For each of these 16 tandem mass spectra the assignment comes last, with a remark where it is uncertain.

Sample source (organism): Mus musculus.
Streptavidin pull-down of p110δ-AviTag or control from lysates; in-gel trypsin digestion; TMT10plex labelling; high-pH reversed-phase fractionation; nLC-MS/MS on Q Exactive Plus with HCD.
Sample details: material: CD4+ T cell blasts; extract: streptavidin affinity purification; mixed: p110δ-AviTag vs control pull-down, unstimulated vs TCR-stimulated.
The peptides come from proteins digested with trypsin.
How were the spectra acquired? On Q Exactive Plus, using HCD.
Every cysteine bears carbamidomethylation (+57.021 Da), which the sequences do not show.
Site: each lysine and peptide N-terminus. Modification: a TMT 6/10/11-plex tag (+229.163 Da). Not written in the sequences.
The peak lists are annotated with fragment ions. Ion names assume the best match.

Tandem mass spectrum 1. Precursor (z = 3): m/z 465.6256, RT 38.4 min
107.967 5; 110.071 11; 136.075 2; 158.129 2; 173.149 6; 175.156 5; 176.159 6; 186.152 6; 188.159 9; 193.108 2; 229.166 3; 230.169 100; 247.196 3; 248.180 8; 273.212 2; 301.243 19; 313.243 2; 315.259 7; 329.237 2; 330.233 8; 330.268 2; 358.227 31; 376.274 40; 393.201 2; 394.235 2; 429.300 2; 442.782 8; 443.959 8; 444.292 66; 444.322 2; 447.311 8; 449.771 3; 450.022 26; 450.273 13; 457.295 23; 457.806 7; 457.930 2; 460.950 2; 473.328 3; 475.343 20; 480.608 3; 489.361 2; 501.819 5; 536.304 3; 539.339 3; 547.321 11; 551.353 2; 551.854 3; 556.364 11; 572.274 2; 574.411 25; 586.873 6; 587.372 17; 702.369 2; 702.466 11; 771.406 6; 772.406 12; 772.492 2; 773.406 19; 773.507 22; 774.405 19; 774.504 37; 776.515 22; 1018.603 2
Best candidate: no reliable match

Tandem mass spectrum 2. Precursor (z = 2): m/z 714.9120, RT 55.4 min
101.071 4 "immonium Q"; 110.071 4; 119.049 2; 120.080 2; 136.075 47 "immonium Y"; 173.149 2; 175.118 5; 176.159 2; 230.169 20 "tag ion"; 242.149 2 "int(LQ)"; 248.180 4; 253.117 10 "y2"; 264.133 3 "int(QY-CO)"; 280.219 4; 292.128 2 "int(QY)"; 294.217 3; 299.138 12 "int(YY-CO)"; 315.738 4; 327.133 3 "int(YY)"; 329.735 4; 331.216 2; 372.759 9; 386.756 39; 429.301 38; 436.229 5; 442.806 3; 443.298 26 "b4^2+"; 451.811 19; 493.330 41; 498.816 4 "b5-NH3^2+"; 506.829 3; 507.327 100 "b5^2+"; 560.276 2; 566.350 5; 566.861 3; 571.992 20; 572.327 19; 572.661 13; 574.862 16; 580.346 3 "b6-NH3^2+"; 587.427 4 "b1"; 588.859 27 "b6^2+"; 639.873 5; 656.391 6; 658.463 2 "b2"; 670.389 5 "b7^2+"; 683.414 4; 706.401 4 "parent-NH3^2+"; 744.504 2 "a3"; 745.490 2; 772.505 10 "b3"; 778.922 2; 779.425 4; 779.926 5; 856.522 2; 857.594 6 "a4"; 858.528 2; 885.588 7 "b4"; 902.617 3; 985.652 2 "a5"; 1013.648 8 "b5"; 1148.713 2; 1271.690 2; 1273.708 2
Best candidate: KANLQYYA - high, 90%
Modified residues: only the fixed ones | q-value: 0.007 | From protein: 26S proteasome regulatory subunit 6A (Psmc3, O88685)

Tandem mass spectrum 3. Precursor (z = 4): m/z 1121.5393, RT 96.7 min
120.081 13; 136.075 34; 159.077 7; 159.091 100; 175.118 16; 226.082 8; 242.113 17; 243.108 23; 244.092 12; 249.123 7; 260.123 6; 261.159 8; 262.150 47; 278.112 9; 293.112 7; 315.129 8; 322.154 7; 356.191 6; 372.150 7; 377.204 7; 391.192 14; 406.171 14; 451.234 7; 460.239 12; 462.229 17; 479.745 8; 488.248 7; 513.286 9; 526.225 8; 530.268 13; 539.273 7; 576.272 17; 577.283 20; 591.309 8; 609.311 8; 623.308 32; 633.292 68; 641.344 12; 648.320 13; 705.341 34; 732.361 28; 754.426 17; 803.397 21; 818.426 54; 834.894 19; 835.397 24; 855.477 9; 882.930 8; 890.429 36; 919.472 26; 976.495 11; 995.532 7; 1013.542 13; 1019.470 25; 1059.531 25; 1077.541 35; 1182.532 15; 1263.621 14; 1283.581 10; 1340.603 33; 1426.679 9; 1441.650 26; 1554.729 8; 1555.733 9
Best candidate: unknown

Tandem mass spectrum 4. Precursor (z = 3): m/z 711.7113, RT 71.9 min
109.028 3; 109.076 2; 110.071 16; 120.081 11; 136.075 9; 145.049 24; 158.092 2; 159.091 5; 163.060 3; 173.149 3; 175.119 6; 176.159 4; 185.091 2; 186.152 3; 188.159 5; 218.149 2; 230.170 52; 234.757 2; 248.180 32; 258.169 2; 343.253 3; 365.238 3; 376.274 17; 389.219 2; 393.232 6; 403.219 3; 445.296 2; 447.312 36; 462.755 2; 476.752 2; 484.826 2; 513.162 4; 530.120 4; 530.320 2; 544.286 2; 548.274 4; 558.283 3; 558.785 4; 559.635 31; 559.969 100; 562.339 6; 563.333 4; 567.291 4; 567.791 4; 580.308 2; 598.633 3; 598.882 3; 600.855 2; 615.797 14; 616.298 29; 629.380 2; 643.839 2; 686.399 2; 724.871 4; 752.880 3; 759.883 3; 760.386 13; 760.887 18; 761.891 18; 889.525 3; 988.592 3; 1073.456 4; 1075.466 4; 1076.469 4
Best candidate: unknown

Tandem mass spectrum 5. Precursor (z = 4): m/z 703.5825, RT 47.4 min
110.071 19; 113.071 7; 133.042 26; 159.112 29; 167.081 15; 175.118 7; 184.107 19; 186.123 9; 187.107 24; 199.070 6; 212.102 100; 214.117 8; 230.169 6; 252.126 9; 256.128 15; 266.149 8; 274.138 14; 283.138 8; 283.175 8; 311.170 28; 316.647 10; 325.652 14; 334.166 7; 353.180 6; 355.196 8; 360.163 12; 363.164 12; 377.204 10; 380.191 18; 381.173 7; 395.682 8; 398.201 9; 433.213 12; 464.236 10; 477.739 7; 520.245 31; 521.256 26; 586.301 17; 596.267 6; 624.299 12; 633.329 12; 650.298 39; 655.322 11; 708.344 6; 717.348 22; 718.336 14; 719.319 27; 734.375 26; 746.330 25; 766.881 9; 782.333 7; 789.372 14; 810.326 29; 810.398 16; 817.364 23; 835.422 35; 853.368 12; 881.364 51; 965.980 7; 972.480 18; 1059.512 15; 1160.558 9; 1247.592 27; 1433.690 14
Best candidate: no reliable match

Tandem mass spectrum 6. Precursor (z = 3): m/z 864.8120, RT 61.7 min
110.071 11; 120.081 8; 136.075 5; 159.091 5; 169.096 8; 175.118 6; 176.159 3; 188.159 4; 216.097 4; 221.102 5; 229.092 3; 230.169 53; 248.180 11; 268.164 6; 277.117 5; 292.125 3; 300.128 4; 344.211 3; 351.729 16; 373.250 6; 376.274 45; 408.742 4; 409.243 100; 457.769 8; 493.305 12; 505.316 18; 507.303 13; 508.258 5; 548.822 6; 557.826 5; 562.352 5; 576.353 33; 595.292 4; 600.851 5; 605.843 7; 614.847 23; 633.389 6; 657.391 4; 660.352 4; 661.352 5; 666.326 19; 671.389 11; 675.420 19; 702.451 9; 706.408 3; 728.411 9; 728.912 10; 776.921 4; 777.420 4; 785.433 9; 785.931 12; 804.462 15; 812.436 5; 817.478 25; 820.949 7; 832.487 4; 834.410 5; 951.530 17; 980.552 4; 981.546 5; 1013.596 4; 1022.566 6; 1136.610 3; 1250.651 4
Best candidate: no confident match

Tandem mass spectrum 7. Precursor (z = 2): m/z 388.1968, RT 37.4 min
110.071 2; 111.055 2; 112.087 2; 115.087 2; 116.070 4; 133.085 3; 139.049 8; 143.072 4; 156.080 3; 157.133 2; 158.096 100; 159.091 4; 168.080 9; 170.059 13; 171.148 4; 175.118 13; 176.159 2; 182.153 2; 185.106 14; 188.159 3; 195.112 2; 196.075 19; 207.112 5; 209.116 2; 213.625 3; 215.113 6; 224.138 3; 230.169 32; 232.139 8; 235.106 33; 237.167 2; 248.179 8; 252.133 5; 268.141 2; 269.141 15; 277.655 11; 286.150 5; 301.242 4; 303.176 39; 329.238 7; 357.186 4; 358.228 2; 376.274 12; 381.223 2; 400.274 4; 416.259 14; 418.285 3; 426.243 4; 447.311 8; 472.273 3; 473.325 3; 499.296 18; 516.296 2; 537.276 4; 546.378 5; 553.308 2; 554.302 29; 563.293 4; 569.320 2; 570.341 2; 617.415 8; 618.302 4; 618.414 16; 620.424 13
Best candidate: unidentified

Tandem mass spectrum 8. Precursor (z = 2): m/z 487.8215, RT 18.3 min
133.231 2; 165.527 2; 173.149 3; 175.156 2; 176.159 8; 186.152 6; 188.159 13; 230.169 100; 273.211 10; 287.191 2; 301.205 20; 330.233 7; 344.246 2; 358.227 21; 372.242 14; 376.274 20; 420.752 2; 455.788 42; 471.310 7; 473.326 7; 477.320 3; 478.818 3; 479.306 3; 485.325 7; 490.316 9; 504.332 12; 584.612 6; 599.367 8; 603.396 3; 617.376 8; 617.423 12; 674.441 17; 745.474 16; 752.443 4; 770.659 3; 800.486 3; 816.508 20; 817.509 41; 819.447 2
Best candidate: unidentified

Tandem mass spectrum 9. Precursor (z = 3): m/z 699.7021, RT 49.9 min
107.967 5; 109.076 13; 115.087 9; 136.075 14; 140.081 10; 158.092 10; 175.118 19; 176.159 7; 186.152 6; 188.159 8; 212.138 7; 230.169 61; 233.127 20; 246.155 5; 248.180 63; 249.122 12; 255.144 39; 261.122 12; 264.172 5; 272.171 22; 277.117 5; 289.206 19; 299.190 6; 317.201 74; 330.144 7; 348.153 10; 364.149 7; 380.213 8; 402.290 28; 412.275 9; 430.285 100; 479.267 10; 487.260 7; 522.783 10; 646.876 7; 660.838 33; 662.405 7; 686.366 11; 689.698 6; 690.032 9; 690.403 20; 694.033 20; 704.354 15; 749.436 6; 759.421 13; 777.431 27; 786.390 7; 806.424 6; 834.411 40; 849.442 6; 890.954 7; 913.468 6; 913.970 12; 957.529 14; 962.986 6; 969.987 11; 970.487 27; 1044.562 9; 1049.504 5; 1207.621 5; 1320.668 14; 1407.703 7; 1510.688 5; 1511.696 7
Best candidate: none found

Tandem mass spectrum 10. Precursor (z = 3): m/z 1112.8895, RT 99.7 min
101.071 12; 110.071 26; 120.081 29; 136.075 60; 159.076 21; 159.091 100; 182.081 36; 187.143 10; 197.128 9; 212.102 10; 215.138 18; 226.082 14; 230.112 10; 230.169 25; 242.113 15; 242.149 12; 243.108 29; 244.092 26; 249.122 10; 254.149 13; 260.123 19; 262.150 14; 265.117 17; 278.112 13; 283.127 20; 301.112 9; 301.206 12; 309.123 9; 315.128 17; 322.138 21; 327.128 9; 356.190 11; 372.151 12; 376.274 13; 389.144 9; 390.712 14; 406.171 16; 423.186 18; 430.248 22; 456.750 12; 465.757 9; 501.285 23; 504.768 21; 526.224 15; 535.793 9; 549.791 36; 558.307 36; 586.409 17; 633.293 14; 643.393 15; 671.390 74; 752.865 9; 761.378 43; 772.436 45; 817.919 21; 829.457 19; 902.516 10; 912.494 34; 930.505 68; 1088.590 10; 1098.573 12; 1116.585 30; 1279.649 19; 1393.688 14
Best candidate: unidentified

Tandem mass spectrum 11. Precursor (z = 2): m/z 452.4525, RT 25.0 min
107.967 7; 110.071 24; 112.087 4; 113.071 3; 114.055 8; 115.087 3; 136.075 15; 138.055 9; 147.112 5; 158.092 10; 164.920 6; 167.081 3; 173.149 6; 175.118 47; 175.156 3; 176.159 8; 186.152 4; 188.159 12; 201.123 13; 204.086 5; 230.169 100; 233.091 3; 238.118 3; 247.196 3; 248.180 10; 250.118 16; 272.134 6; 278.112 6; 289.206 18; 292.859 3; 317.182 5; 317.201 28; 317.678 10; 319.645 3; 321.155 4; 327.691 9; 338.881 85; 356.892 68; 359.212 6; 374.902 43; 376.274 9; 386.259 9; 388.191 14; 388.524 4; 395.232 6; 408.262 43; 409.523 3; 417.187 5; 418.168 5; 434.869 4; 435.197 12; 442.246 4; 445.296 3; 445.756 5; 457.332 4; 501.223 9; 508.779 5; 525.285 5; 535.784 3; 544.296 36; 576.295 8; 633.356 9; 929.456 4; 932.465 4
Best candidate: no peptide assigned

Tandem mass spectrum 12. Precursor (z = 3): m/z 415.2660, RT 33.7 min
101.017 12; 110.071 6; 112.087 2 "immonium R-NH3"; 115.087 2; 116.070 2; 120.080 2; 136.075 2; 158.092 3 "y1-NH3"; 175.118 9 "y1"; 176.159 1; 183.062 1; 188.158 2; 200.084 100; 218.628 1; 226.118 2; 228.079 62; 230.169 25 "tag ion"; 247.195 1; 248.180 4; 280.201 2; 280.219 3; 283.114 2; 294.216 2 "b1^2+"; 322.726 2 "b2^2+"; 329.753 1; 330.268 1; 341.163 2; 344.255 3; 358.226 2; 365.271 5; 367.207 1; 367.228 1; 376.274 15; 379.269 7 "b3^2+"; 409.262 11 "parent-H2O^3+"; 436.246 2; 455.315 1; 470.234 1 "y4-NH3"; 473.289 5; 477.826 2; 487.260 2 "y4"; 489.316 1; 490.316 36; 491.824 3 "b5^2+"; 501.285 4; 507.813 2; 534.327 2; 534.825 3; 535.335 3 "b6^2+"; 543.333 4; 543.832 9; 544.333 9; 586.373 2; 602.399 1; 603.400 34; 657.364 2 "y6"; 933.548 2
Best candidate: KGLPQSR - low, 55%; or anything else - low, 45%

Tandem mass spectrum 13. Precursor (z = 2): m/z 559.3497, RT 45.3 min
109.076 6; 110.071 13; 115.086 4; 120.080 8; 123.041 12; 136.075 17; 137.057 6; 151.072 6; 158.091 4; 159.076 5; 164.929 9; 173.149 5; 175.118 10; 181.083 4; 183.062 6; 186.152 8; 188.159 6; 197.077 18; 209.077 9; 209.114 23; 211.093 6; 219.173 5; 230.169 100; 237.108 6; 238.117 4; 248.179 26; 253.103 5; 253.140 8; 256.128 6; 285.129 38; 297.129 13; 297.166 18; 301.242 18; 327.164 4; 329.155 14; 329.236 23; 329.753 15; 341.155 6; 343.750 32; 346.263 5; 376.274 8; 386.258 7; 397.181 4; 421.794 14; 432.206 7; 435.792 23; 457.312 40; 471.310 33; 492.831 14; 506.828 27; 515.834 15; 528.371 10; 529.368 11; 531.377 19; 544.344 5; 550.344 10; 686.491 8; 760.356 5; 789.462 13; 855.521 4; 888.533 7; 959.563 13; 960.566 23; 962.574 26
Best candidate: not identified

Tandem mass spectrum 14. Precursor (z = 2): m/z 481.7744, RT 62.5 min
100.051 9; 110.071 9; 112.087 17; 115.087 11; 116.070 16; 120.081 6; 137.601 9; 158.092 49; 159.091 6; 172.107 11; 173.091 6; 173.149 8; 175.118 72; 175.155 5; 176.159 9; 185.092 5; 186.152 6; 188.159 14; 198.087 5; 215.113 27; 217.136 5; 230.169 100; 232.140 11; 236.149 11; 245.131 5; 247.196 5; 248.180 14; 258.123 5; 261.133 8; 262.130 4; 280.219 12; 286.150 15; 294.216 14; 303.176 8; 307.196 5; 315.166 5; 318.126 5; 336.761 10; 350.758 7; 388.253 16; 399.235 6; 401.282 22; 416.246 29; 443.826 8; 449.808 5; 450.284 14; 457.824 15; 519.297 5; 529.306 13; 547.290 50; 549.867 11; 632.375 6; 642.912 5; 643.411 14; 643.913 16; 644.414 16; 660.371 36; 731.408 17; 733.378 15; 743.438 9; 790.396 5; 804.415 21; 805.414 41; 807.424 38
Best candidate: no peptide assigned

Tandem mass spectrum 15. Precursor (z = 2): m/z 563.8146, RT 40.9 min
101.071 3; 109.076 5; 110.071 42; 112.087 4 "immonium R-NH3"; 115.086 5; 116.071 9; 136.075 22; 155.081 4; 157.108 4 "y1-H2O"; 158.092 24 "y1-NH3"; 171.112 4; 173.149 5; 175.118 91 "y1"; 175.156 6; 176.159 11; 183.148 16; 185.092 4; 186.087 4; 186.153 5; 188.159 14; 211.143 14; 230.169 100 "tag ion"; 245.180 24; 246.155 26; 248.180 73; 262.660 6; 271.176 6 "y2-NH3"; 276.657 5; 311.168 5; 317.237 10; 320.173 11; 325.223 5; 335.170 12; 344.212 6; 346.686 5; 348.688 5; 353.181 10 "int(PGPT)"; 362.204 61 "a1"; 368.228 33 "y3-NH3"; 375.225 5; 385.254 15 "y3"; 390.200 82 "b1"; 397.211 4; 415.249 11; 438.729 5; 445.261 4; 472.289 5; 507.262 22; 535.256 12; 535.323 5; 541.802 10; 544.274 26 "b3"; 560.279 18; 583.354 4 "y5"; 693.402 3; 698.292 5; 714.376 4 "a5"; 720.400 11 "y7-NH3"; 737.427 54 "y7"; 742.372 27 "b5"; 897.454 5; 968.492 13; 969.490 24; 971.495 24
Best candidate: CPGPTPLR - very low, 35%; or anything else - moderate, 65%

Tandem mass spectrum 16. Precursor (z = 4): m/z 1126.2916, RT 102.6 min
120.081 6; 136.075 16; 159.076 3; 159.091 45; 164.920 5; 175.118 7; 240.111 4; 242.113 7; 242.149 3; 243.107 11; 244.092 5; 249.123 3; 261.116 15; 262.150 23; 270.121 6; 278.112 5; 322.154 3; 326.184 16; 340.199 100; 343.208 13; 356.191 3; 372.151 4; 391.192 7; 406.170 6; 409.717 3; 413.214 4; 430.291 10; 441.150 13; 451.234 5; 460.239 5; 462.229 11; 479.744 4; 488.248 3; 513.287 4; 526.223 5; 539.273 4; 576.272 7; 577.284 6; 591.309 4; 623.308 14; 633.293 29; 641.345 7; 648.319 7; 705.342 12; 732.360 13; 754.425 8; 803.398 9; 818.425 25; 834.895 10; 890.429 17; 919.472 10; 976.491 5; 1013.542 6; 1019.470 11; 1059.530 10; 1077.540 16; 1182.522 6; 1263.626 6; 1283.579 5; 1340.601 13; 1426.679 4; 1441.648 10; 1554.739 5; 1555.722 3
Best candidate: no confident match